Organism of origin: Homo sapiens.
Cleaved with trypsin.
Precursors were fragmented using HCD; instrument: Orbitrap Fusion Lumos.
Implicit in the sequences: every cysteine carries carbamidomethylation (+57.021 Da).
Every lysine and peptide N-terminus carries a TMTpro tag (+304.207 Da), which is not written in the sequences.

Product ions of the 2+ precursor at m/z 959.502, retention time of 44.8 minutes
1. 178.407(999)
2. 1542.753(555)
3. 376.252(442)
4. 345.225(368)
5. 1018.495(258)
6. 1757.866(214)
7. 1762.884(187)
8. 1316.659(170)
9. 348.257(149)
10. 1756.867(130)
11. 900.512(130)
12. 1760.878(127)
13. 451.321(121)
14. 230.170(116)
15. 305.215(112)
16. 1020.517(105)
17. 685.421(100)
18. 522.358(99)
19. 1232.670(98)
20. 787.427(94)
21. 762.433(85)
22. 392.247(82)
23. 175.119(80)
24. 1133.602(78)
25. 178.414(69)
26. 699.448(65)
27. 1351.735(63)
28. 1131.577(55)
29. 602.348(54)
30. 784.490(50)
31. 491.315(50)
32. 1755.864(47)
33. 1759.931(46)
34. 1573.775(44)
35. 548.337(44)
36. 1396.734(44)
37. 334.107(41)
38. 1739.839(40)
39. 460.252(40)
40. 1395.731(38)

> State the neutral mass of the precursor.
1916.989 Da, which is the difference m/z − 1.00728 multiplied by 2.

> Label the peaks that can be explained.
y1 +R at 175.12, y3 +GL at 345.23, y4 +D at 460.25, y9 at 1018.50, y10 +L at 1131.58, y12 +GQ at 1316.66, y14 +PE at 1542.75, b1 +A at 376.25, b3 +PE at 602.35, b5 +GQ at 787.43, b6 +L at 900.51, b12 at 1573.78, a1 at 348.26, whole tag at 305.22

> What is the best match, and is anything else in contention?
APEGQLPAFNEDGLR
How sure: secure
Other possibilities: none in contention